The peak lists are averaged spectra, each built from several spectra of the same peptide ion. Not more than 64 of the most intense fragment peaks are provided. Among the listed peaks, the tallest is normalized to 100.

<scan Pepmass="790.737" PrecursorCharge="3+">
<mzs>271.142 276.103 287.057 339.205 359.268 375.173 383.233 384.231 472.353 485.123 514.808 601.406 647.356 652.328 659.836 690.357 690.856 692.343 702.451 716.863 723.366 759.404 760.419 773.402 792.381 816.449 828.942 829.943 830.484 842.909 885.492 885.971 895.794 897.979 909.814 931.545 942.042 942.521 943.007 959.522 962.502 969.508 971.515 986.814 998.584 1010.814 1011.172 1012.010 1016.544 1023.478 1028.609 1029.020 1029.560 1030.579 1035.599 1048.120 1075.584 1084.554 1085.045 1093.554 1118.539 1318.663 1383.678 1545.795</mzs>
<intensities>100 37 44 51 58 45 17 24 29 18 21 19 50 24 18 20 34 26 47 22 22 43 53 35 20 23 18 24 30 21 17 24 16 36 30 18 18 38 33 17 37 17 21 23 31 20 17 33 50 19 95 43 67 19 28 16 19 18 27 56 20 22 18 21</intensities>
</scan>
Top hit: AIEN(+0.98)FYISNNKISDIPEFVR 90%
Elemental formula: C108H164N26O34
Cleavages seen: 8 of 19
Protein match: Aspartate ammonia-lyase (aspA, P0AC38)
Taxon: Escherichia coli
Order taken from the database: A1-I2, I7-K11, S13-I15, P16-R20
Peak assignments: 1093.554 is y18++, 647.356 is y5, 1029.020 is y17++, 962.502 is y8, 897.979 is y15++, 1085.045 is y18-NH3++, 816.449 is y14++, 971.515 is y16++, 1075.584 is y9, 1084.554 is y18-H2O++

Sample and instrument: Sample species: Escherichia coli. The technique used to fragment the peptides was HCD.